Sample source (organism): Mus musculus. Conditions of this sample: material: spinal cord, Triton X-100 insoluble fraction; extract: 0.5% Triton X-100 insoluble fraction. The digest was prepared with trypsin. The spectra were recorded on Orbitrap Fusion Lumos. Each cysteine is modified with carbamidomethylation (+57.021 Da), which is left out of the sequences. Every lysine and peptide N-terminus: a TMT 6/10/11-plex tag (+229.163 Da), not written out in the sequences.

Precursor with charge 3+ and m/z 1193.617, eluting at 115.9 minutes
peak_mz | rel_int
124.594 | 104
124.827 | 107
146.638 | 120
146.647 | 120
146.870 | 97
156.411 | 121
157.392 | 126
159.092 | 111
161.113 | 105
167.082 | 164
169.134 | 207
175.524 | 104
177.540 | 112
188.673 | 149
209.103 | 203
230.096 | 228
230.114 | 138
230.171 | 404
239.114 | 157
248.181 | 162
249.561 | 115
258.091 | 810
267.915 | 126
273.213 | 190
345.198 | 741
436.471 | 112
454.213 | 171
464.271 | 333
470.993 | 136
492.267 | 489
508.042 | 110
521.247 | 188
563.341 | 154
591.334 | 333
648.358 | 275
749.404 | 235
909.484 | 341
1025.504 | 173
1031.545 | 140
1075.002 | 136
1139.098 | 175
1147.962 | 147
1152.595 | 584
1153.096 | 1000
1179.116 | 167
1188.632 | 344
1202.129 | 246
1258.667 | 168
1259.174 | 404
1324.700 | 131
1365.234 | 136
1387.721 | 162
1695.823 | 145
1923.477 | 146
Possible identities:
1. DFVGTTVSSVLRPGGDVSGWGVLPCPVAHTQGP (prob. 0.90)
Molecular formula: C156[13C]4H249N42[15N]O48S; Explained intensity: 50%; Cleavages seen: 9 of 32; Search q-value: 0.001; Organism: Mus musculus; Stretches of unproven order: T6-D16, V17-G21, P24-P33
Fragment ions:
imm. W	159.09
tag ion	230.17
b1	345.20
int. PCPV	454.21
a2	464.27
b2	492.27
y5-H2O	521.25
a3	563.34
b3	591.33
b4	648.36
b5	749.40
b16++	909.48
b21++	1152.60
b21++ 13C	1153.10
b22++	1202.13
b23++	1258.67
b23++ 13C	1259.17